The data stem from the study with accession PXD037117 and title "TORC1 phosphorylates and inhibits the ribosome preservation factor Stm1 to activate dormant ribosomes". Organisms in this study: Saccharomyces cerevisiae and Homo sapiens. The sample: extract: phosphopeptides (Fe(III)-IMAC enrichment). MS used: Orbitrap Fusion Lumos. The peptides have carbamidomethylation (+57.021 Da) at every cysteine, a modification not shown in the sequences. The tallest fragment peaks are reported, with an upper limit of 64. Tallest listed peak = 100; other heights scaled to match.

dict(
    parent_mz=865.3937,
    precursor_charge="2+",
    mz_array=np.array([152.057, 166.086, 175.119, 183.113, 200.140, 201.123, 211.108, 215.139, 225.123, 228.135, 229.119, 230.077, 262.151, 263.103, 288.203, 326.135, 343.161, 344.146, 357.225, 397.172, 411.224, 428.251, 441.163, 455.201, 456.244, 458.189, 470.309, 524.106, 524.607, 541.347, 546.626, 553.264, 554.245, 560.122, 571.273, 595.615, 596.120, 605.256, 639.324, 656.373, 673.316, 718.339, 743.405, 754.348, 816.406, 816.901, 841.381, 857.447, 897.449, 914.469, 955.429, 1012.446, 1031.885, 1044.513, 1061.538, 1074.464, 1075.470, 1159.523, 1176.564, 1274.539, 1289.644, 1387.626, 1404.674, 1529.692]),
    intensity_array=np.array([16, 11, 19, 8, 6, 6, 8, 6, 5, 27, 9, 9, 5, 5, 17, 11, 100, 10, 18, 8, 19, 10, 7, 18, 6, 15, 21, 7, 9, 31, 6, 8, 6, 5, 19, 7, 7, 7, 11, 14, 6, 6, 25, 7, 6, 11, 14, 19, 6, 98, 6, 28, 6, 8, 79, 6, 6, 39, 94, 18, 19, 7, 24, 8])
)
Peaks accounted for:
- 175.119: y1 +R
- 288.203: y2 +L
- 455.201: y3 +S(ph)
- 639.324: y5 +AI
- 754.348: y6 +D
- 841.381: y7 +S
- 955.429: y8 +N
- 1012.446: y9 +G
- 1159.523: y10 +F
- 1274.539: y11 +D
- 1387.626: y12 +L
- 228.135: b2 +LN
- 343.161: b3 +D
- 456.244: b4 +L
- 571.273: b5 +D
- 718.339: b6 +F
- 357.225: y3-H3PO4
- 470.309: y4-H3PO4
- 541.347: y5-H3PO4
- 656.373: y6-H3PO4
- 743.405: y7-H3PO4
- 857.447: y8-H3PO4
- 914.469: y9-H3PO4
- 1061.538: y10-H3PO4
- 1176.564: y11-H3PO4
- 1289.644: y12-H3PO4
- 1404.674: y13-H3PO4
- 211.108: b2-NH3
- 326.135: b3-NH3
- 553.264: b5-H2O
- 554.245: b5-NH3
- 200.140: a2
- 428.251: a4
- 816.406: prec-H3PO4^2
- 201.123: internal DL-CO
- 229.119: internal DL
- 230.077: internal ND
- 263.103: internal DF
- 344.146: internal DLD
- 458.189: internal NDLD
- 816.901: prec-H3PO4^2 M+1
Rank 1: LNDLDFGNSDAIS(ph)LR
How sure: 99%
Theoretical neutral mass: 1728.7720 Da
Precursor error: +0.5 ppm
Intensity explained: 83%
Bonds covered: 12 of 14
Order taken from the database: L1-N2, A11-I12